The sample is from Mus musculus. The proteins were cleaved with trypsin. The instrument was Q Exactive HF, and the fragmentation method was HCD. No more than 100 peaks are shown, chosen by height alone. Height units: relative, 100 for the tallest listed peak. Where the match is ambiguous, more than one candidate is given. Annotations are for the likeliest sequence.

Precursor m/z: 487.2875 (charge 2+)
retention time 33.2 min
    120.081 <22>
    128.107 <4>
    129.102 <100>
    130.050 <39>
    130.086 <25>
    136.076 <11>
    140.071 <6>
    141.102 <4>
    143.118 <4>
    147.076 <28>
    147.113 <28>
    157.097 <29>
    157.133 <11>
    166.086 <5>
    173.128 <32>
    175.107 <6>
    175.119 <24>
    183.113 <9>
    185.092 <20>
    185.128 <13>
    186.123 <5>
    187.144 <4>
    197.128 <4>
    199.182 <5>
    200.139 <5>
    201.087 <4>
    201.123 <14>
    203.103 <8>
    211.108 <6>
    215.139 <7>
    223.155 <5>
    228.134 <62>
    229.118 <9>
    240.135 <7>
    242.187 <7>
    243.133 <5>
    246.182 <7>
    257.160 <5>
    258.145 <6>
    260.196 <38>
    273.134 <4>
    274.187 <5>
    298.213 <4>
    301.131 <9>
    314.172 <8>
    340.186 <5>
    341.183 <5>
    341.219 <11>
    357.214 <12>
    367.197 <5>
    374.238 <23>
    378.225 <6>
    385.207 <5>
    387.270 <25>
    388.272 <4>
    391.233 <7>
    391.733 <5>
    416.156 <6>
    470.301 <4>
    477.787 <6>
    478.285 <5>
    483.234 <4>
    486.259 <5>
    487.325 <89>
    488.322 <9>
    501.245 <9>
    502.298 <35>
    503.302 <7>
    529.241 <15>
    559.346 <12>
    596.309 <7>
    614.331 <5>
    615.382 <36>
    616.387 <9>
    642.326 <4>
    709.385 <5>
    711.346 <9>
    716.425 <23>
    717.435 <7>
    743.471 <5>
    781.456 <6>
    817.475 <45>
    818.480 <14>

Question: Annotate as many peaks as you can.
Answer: 129.102 [a2+], 157.097 [b2+], 175.119 [y1+], 240.135 [b3-H2O+], 257.160 [y2-NH3+], 258.145 [b3+], 274.187 [y2+], 341.183 [b4-H2O+], 387.270 [y3+], 388.272 [y3+ isotope], 502.298 [y4+], 503.302 [y4+ isotope], 615.382 [y5+], 616.387 [y5+ isotope], 716.425 [y6+], 817.475 [y7+], 818.480 [y7+ isotope]

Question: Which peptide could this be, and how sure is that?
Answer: GVTTLDIVR 0.99

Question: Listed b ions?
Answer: b2 and b3.

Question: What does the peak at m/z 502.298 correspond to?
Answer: m/z 502.298 = y4+; the last 4 residues (DIVR), charge 1+.

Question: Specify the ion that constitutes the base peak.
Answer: The peak at m/z 129.102 belongs to a2+, i.e. the first 2 residues (GV), charge 1+, minus CO.

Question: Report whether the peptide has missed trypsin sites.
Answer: No.